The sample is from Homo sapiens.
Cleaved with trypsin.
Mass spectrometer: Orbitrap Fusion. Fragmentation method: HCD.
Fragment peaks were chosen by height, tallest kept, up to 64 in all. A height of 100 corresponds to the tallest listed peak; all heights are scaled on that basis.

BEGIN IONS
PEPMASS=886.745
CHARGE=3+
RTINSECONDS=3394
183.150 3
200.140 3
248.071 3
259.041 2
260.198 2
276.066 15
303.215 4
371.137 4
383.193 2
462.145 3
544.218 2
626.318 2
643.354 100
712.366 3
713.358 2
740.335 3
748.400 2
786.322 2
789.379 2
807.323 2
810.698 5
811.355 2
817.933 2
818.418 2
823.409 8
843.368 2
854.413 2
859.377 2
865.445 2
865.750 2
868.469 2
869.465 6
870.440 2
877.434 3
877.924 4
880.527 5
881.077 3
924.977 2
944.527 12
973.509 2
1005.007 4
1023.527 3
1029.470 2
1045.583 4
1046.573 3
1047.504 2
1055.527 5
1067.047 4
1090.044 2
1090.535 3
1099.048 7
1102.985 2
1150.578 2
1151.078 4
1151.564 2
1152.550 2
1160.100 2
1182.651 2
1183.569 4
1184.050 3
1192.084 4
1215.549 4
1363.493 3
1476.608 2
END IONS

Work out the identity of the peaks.
260.198 y2+ +LK | 748.400 y6+ | 944.527 y8+ +PV | 1045.583 y9+ +T | 1182.651 y10+ +H | 817.933 y14++ | 924.977 y16++ +TL | 1005.007 y17++ +C(cam) | 1055.527 y18++ +T | 1099.048 y19++ +S | 1192.084 y20++ +W | 276.066 b2+ +DC(cam) | 462.145 b3+ +W | 1363.493 b11+ | 1476.608 b12+ +I | 807.323 b13++ +H | 880.527 y8-CH4SO+ | 865.445 y15-H2O++ | 1023.527 y18-CH4SO++ | 1067.047 y19-CH4SO++ | 1090.044 y19-H2O++ | 1090.535 y19-NH3++ | 1183.569 y20-NH3++ | 248.071 a2+ | 881.077 precursor-NH3+++

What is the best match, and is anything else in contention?
DC(cam)WSTC(cam)TLSHDIHTPVNM(ox)QVLK [very strong, 99%]